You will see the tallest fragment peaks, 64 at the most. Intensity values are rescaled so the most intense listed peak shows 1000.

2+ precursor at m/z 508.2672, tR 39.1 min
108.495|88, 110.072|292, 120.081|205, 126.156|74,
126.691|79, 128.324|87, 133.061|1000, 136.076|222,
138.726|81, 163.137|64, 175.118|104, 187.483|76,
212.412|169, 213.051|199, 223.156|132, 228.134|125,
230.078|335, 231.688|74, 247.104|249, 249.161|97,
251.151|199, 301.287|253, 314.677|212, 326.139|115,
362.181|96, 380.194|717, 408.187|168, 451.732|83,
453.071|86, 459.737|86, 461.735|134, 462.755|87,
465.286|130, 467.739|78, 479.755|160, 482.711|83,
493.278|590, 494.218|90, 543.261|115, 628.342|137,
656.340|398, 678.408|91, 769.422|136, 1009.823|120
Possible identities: {"LEHLYLNN": "98%"}
Modified residues: none
Elemental formula: C46H70N12O14
Matched intensity: 58%
Backbone bonds with an ion: 5 of 7
From protein: Prolargin (PRELP, P51888)
Position in protein: 313-320
Protein's organism: Homo sapiens
Order not fixed by the main ion series: L1-H3
Ions assigned:
m/z 110.072: imm H
m/z 133.061: y_1
m/z 136.076: imm Y
m/z 223.156: int. HL-CO
m/z 228.134: int. LN
m/z 230.078: y_2-NH3
m/z 247.104: y_2
m/z 251.151: int. HL
m/z 362.181: b_3-H2O
m/z 380.194: b_3
m/z 493.278: b_4
m/z 543.261: int. EHLY
m/z 628.342: a_5
m/z 656.340: b_5
m/z 769.422: b_6

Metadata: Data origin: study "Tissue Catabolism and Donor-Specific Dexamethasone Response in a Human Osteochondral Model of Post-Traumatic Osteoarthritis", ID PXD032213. The sample is from Homo sapiens. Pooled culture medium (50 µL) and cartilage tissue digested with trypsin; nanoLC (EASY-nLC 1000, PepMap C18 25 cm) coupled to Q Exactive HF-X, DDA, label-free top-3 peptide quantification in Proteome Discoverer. Sample conditions: material: articular cartilage; clinical group: normal (Collins grade 0-1); treatment: no treatment; time: 21 days culture; medium: low-glucose phenol red-free DMEM. The digesting enzyme was trypsin. For these measurements the instrument was Q Exactive HF-X and fragmentation was done by HCD.